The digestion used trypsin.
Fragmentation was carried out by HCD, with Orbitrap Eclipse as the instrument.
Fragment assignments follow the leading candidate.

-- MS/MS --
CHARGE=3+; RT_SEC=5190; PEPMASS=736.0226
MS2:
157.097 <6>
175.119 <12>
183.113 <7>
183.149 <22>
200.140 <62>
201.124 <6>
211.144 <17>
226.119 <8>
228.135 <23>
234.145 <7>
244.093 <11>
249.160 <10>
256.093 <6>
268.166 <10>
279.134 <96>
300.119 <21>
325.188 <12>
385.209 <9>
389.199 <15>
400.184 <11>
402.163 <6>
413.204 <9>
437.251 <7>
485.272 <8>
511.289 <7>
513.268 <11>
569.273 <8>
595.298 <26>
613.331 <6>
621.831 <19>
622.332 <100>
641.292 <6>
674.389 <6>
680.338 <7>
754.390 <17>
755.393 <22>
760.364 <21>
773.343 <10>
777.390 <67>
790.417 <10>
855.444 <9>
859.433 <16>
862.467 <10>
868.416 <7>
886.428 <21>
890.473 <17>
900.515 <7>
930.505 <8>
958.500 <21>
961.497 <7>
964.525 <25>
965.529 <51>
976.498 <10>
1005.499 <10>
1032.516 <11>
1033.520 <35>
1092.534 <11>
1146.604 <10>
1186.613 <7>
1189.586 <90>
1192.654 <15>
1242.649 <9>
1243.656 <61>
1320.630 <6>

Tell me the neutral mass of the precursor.
Taking the proton mass 1.00728 off the m/z and then multiplying by 3 gives 2205.046 Da.

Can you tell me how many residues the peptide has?
Number of residues: 21.

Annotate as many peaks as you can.
175.12 (y1 +R) | 437.25 (y3 +VY) | 680.34 (y5 +QD) | 777.39 (y6 +P) | 389.20 (y6++) | 890.47 (y7 +L) | 1005.50 (y8 +D) | 1092.53 (y9 +S) | 1189.59 (y10 +P) | 595.30 (y10++) | 1320.63 (y11 +M) | 402.16 (b5) | 773.34 (b9) | 886.43 (b10 +L) | 760.36 (y6-NH3) | 256.09 (b3-H2O) | 641.29 (b8-H2O) | 868.42 (b10-H2O) | 300.12 (PSD internal) | 413.20 (PSDL internal)

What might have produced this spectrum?
DSAGAASVNLMPSDLPQDVYR
Est. probability: 99%

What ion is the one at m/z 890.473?
For m/z 890.473, the assignment is y7: the last 7 residues (LPQDVYR), charge 1+.

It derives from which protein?
DNA-directed RNA polymerase (I79_009193, G3HF40), residues 905 to 925 (other genes whose proteins hold it: 1).

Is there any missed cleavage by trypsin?
No.